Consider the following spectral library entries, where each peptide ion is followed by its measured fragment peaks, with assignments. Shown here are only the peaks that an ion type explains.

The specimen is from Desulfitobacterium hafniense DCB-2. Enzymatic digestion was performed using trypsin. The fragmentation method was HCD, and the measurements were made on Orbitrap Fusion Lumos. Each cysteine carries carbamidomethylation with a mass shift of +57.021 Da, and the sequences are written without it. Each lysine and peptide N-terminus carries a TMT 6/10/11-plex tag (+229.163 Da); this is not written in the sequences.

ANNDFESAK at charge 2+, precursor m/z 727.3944
{229.095, 26} (int(NN)) | {230.172, 1000} (intact tag) | {273.214, 147} (a1) | {301.210, 173} (b1) | {344.123, 49} (int(NND))
{376.279, 332} (y1) | {387.259, 37} (a2) | {415.254, 136} (b2) | {447.317, 130} (y2) | {501.302, 59} (a3)
{529.297, 86} (b3) | {534.349, 259} (y3) | {627.298, 46} (b4-NH3) | {644.325, 537} (b4) | {663.391, 100} (y4)
{718.389, 64} (precursor-H2O^2) | {718.881, 133} (precursor-NH3^2) | {763.399, 57} (a5) | {791.394, 108} (b5) | {810.462, 304} (y5)
{892.442, 88} (a6) | {903.410, 30} (b6-NH3) | {920.438, 242} (b6) | {925.489, 76} (y6) | {979.476, 42} (a7)
{989.459, 35} (b7-H2O) | {990.449, 19} (b7-NH3) | {1007.469, 116} (b7) | {1022.510, 20} (y7-NH3) | {1039.533, 83} (y7)
{1050.510, 41} (a8) | {1060.496, 31} (b8-H2O) | {1078.508, 94} (b8) | {1136.550, 47} (y8-NH3) | {1153.578, 108} (y8)
Probability correct: 99%

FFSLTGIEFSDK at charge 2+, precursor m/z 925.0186
{120.082, 27} (imm. F) | {230.172, 1000} (intact tag) | {235.110, 15} (int(FS)) | {243.136, 10} (int(IE)) | {254.152, 10} (int(LTG-H2O))
{272.163, 18} (int(LTG)) | {300.158, 12} (int(GIE)) | {349.247, 244} (a1) | {359.196, 11} (int(SLTG)) | {359.252, 13} (y1-NH3)
{376.279, 578} (y1) | {377.242, 448} (b1) | {401.207, 16} (int(TGIE)) | {474.281, 11} (y2-NH3) | {491.307, 103} (y2)
{496.317, 130} (a2) | {524.312, 302} (b2) | {560.329, 11} (y3-H2O) | {578.340, 165} (y3) | {583.350, 112} (a3)
{593.334, 78} (b3-H2O) | {611.345, 472} (b3) | {696.435, 132} (a4) | {706.419, 67} (b4-H2O) | {724.430, 217} (b4)
{725.410, 210} (y4) | {797.483, 43} (a5) | {807.468, 38} (b5-H2O) | {825.479, 178} (b5) | {836.443, 39} (y5-H2O)
{854.453, 179} (y5) | {864.490, 68} (b6-H2O) | {882.500, 296} (b6) | {916.014, 35} (precursor-H2O^2) | {967.535, 37} (y6)
{967.592, 70} (a7) | {995.585, 138} (b7) | {1006.549, 13} (y7-H2O) | {1024.561, 188} (y7) | {1096.634, 19} (a8)
{1106.618, 12} (b8-H2O) | {1107.599, 20} (y8-H2O) | {1124.629, 157} (b8) | {1125.610, 180} (y8) | {1238.694, 60} (y9)
{1243.704, 18} (a9) | {1271.698, 43} (b9) | {1307.716, 13} (y10-H2O) | {1325.726, 82} (y10) | {1358.730, 15} (b10)
{1454.783, 11} (y11-H2O) | {1455.751, 12} (b11-H2O) | {1472.795, 72} (y11) | {1473.762, 78} (b11)
Probability correct: 99%

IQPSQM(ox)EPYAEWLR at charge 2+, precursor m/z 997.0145
{101.072, 22} (imm. Q) | {136.077, 30} (imm. Y) | {158.093, 31} (y1-NH3) | {159.093, 125} (imm. W) | {175.120, 244} (y1)
{230.172, 1000} (intact tag) | {233.130, 80} (int(PY-CO)) | {261.125, 55} (int(PY)) | {271.178, 49} (y2-NH3) | {288.205, 38} (y2)
{295.142, 51} (int(QPS-H2O)) | {313.153, 57} (int(QPS)) | {315.262, 470} (a1) | {332.163, 64} (int(PYA)) | {343.257, 547} (b1)
{364.153, 24} (int(YAE)) | {443.322, 142} (a2) | {457.260, 84} (y3-NH3) | {461.207, 101} (int(EPYA)) | {471.317, 658} (b2)
{474.286, 193} (y3) | {603.329, 32} (y4) | {627.407, 36} (a4) | {647.288, 43} (int(PYAEW)) | {655.403, 56} (b4)
{674.368, 46} (y5) | {755.467, 78} (a5) | {760.373, 38} (int(PYAEWL)) | {783.462, 114} (b5) | {820.403, 22} (y6-NH3)
{837.434, 22} (y6) | {866.500, 54} (b6-CH4SO) | {917.458, 65} (y7-NH3) | {934.485, 573} (y7) | {965.014, 427} (precursor-CH4SO^2)
{988.498, 28} (precursor-NH3^2) | {1045.518, 37} (y8-H2O) | {1063.529, 125} (y8) | {1146.566, 108} (y9-CH4SO) | {1255.662, 37} (b9-CH4SO)
{1274.626, 61} (y10-CH4SO) | {1326.700, 27} (b10-CH4SO) | {1361.657, 70} (y11-CH4SO) | {1373.660, 40} (b10-NH3) | {1455.741, 42} (b11-CH4SO)
{1458.711, 591} (y12-CH4SO) | {1522.708, 27} (y12) | {1586.771, 118} (y13-CH4SO)
Probability correct: 99%

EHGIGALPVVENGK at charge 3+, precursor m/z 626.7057
{110.072, 179} (imm. H) | {169.135, 818} (int(PV-CO)) | {197.130, 543} (int(PV)) | {230.172, 755} (intact tag) | {248.643, 160} (b2^2)
{277.152, 174} (b3^2) | {296.200, 178} (int(PVV)) | {333.695, 153} (b4^2) | {359.216, 97} (b1) | {362.206, 1000} (b5^2)
{376.279, 326} (y1) | {397.726, 817} (b6^2) | {433.301, 415} (y2) | {454.268, 367} (b7^2) | {496.277, 132} (b2)
{530.317, 143} (y3-NH3) | {547.345, 762} (y3) | {553.298, 478} (b3) | {658.380, 92} (y4-H2O) | {666.382, 192} (b4)
{676.389, 637} (y4) | {723.406, 346} (b5) | {758.432, 75} (y5-NH3) | {766.445, 256} (a6) | {775.458, 569} (y5)
{794.444, 813} (b6) | {874.527, 228} (y6) | {879.530, 165} (a7) | {907.528, 439} (b7) | {954.559, 101} (y7-NH3)
{971.580, 381} (y7)
Probability correct: 99%